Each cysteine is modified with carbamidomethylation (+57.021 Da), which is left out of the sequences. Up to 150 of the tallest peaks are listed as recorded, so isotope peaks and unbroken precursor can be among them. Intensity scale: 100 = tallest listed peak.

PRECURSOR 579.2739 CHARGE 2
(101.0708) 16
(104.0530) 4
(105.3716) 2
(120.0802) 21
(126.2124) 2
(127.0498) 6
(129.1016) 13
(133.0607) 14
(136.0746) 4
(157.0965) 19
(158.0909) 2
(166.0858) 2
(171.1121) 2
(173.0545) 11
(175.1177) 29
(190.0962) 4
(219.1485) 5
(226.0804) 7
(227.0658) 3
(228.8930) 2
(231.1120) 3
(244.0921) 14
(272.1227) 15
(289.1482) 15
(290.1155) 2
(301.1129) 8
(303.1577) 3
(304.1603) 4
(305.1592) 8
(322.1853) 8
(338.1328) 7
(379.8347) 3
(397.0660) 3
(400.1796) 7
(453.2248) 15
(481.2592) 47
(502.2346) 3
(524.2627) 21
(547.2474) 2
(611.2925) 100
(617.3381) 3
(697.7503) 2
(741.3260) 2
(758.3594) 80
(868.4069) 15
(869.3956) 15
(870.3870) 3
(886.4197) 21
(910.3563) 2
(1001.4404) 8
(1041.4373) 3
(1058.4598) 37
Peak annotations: y(5) = 611.2925; y(6) = 758.3594; y(9) = 1058.4598; y(1) = 175.1177; y(4) = 524.2627; F immonium = 120.0802; y(7) = 886.4197; b(2) = 157.0965; Q immonium = 101.0708; y(7)-NH3 = 869.3956; y(3) = 453.2248; y(7)-H2O = 868.4069; b(3) = 272.1227; int DQ = 244.0921; a(2) = 129.1016; int GD = 173.0545; y(2) = 322.1853; y(8) = 1001.4404; y(2)-NH3 = 305.1592; int GDQ = 301.1129; b(4) = 400.1796; M immonium = 104.0530; y(9)-NH3 = 1041.4373; int SAM = 290.1155; b(5) = 547.2474; y(1)-NH3 = 158.0909
Call: VGDQFSAMFR
Conf.: very strong
Mods: none
Precursor error: -0.2 ppm
Bond coverage: 9 of 9
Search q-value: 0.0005
From protein: Tubulin beta chain (DASC09_057970, A0AAV5QWG6)
Residues: 381-390
Precursor neutral mass: 1156.533 Da

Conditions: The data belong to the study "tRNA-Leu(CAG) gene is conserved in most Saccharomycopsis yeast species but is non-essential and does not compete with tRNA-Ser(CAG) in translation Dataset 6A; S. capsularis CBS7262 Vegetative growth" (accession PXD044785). The analysed material came from Saccharomycopsis capsularis. Recorded for this sample: strain: CBS7262; material: cells; time: vegetative growth, 3 days; medium: YPD agar. Enzyme: trypsin. Measurements were performed with Q Exactive as the instrument. Processing: isotope clusters collapsed and converted to charge 1; other peaks left as measured.